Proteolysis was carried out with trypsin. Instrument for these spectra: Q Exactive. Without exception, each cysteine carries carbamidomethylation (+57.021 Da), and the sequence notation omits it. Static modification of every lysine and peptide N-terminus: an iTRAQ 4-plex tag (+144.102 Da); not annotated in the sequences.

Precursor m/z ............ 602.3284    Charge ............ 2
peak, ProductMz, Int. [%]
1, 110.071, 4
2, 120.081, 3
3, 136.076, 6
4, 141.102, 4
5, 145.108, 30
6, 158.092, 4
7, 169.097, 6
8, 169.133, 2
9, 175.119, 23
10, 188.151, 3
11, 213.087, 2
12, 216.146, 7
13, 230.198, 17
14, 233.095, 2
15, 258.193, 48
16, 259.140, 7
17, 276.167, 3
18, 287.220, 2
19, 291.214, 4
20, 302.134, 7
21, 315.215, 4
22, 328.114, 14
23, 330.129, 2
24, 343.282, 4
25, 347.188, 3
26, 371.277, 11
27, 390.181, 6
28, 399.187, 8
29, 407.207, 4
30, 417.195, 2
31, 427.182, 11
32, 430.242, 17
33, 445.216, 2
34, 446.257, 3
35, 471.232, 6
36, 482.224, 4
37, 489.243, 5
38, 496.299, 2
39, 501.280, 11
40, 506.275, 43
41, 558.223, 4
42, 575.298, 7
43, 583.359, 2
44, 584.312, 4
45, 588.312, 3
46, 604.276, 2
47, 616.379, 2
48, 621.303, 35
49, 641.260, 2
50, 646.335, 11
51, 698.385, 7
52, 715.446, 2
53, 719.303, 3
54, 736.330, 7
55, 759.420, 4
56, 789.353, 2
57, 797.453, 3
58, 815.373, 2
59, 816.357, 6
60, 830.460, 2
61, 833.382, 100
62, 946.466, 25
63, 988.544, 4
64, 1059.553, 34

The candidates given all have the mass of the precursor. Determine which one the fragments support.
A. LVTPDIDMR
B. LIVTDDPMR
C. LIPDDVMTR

Option C, LIPDDVMTR.

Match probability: 99%
Fragment annotation: y1 175.119 | y2 276.167 | y3 407.207 | y4 506.275 | y5 621.303 | y6 736.330 | y7 833.382 | y7 2+ 417.195 | y8 946.466 | b1 258.193 | b2 371.277 | b4 583.359 | b5 698.385 | b6 797.453 | y1-NH3 158.092 | y2-NH3 259.140 | y3-NH3 390.181 | y5-NH3 604.276 | y6-NH3 719.303 | y7-H2O 815.373 | y7-NH3 816.357 | a1 230.198 | a2 343.282 | int PD 213.087 | int MT 233.095 | int PDD 328.114 | int DDV 330.129 | int PDDV 427.182 | int PDDVM 558.223 | whole tag 145.108